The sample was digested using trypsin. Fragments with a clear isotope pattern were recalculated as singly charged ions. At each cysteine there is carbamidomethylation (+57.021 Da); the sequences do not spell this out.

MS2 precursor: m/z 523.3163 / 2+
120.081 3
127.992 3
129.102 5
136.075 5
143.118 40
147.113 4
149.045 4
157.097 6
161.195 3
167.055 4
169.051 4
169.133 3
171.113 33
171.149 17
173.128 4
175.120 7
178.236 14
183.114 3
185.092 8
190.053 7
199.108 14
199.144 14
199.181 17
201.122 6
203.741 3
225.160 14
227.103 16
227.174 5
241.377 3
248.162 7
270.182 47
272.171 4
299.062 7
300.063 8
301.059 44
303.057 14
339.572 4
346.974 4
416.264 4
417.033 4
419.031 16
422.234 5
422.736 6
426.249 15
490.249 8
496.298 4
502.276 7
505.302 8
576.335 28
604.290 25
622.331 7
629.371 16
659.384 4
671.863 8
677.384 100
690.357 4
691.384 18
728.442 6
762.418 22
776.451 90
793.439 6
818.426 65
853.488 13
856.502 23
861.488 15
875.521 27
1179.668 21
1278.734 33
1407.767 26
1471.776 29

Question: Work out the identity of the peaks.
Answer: 129.102: y1-H2O | 143.118: a2 | 147.113: y1 | 171.113: b2 | 248.162: y2 | 270.182: b3 | 505.302: y5 | 576.335: y6 | 677.384: y7 | 776.451: y8 | 875.521: y9

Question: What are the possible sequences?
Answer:
1) GLVVTASGLTK	99%

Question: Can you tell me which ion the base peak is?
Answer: m/z 677.384 = y7; the last 7 residues (TASGLTK), charge 1+.